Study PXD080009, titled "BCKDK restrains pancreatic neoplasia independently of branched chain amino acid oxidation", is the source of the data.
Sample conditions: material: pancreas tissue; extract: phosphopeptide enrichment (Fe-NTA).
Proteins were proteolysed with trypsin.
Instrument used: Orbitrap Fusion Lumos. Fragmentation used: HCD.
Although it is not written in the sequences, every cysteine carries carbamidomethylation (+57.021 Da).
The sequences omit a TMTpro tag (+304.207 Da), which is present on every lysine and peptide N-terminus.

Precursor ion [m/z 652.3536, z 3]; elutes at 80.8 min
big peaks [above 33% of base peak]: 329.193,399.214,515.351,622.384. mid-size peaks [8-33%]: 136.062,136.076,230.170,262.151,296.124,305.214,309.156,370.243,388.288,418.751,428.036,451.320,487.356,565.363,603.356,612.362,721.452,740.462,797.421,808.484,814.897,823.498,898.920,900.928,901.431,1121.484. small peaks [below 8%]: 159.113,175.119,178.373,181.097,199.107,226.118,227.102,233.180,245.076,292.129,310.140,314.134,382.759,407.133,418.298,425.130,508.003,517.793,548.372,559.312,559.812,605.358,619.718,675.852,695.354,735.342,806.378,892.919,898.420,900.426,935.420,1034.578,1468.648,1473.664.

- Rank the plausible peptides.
  PIPQT[Phospho]PESVGNK (very high)

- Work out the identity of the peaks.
  451.320 y1; 565.363 y2; 622.384 y3; 721.452 y4; 808.484 y5; 1034.578 y7; 517.793 y7²⁺; 515.351 b2; 740.462 b4; 605.358 y3-NH3; 559.312 y8-H3PO4²⁺; 823.498 b5-H3PO4; 487.356 a2; 296.124 PES-H2O internal; 314.134 PES internal; 407.133 PQT[Phospho] internal; 305.214 whole tag; 559.812 y8-H3PO4²⁺ isotope